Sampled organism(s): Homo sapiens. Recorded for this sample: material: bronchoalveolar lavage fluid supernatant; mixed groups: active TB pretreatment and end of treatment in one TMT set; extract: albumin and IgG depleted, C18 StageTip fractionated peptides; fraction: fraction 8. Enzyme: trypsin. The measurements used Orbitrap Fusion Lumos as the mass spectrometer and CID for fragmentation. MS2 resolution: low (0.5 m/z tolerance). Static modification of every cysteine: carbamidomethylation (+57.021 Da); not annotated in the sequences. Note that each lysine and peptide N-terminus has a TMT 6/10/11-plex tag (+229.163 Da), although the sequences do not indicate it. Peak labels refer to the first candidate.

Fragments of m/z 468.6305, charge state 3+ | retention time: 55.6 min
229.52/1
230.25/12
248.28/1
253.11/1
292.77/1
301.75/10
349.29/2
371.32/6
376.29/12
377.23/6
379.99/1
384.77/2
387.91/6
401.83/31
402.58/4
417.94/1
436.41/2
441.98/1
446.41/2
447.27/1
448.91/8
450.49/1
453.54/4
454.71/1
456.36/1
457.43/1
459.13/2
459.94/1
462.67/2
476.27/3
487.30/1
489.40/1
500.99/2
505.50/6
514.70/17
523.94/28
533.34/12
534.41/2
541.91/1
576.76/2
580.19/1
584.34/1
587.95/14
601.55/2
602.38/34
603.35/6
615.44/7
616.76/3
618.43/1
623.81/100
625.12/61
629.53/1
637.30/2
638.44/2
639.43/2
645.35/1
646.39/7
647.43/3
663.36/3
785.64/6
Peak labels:
* 376.29 = y(1)
* 602.38 = y(3)
* 301.75 = y(3)^2
* 476.27 = b(2)
* 533.34 = b(3)
* 646.39 = b(4)
* 401.83 = b(5)^2
* 514.70 = b(7)^2 or y(7)^2
* 534.41 = b(3)+i
* 603.35 = y(3)+i
* 647.43 = b(4)+i
Matches:
1. FVGLRPEK (near certain, 99%)
Mods: only the fixed ones; Calculated monoisotopic mass: 1402.8702 Da; Precursor mass error: -0.4 ppm; Intensity explained: 30%; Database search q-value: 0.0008; From protein: Macrophage mannose receptor 1 (MRC1, P22897); Residues: 554-561; Taxon: Homo sapiens; Precursor neutral mass: 1402.870 Da; Termini: one end was not made by the enzyme